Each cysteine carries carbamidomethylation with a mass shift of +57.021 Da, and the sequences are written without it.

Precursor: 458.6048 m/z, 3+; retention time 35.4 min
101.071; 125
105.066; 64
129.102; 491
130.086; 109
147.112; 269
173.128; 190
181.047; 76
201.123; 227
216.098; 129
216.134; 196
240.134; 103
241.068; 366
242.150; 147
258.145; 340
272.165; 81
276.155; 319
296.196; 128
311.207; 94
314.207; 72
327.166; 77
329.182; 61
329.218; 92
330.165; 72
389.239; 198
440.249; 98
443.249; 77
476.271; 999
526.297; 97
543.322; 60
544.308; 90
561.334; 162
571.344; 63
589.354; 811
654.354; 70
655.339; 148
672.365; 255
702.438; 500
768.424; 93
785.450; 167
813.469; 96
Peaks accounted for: y1 (147.112); y2 (276.155); y3 (389.239); y4 (476.271); y5 (589.354); y6 (702.438); b2 (216.134); b3 (329.218); b5 (544.308); b6 (672.365); b7 (785.450); y1-H2O (129.102); y1-NH3 (130.086); y2-H2O (258.145); y5-H2O (571.344); y7-NH3 (813.469); b3-H2O (311.207); b4-NH3 (440.249); b5-H2O (526.297); b6-H2O (654.354); b6-NH3 (655.339); b7-NH3 (768.424); LS-CO internal (173.128); LS internal (201.123); QS internal (216.098); LQ internal (242.150); LLS-H2O internal (296.196); LLS internal (314.207); LQS internal (329.182); SLE internal (330.165); LSLE internal (443.249); immonium Q (101.071)
Putative IDs:
1) SKLQSQLLSLEK (prob. 99%)
Modifications: none
Chemical formula: C60H108N16O20
Mass error: -0.0 ppm
Intensity explained: 87%
From protein: Dynamin-2 (DNM2, P50570)
Protein's organism: Homo sapiens

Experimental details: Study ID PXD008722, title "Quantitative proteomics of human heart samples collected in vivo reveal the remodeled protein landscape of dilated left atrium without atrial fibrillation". Species of origin: Homo sapiens. Sample conditions: material: right atrium biopsy; clinical group: mitral valve regurgitation; fraction: 9. Proteins were cut into peptides with trypsin. These are HCD spectra acquired on Q Exactive.